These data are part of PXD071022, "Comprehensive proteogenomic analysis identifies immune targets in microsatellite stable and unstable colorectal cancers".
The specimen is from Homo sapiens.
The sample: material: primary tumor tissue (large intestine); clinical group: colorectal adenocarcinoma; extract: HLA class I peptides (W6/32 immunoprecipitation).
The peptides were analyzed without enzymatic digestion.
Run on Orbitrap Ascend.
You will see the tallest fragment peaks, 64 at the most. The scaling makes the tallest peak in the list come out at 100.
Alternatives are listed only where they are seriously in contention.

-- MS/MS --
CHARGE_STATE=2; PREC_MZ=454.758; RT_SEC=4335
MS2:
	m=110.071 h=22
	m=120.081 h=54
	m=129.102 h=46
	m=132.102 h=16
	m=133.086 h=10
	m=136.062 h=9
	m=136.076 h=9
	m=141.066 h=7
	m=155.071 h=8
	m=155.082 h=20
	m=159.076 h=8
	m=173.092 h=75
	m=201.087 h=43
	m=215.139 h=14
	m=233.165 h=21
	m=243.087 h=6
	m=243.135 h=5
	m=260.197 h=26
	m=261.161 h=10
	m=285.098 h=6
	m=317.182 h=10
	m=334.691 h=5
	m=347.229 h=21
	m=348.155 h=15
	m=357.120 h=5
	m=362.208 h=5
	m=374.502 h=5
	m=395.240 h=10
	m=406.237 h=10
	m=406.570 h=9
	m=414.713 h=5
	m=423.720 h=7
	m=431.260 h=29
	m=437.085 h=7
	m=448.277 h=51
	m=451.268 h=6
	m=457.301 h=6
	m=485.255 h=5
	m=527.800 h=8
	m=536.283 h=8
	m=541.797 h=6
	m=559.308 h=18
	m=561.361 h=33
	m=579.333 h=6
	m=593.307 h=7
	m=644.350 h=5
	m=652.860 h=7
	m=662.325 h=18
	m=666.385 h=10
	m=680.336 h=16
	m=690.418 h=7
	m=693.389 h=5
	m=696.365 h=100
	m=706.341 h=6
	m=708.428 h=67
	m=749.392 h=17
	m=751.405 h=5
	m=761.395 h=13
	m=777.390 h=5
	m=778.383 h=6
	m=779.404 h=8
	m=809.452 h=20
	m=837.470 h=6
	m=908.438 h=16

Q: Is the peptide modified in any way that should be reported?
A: No, none.

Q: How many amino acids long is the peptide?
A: 8 residues long.

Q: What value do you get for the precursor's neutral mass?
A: It comes to 907.501 Da, via (m/z − 1.00728) × 2.

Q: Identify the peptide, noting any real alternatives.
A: AEFLTSKL, 99%

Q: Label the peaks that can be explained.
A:
F immonium 120.08
y(1) 132.10
a(2) 173.09
b(2) 201.09
y(2) 260.20
int(TSK) 317.18
y(3) 347.23
b(3) 348.16
int(FLT) 362.21
y(4) 448.28
y(5) 561.36
y(6)-H2O 690.42
y(6) 708.43
y(7) 837.47

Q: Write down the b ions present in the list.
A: b2 and b3.

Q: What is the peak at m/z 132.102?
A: The m/z 132.102 peak is y(1), meaning the last residue (L), charge 1+.

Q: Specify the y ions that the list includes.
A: y1, y2, y3, y4, y5, y6 and y7.

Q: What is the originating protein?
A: Pyridine nucleotide-disulfide oxidoreductase domain-containing protein 1 (PYROXD1, Q8WU10), residues 190 to 197.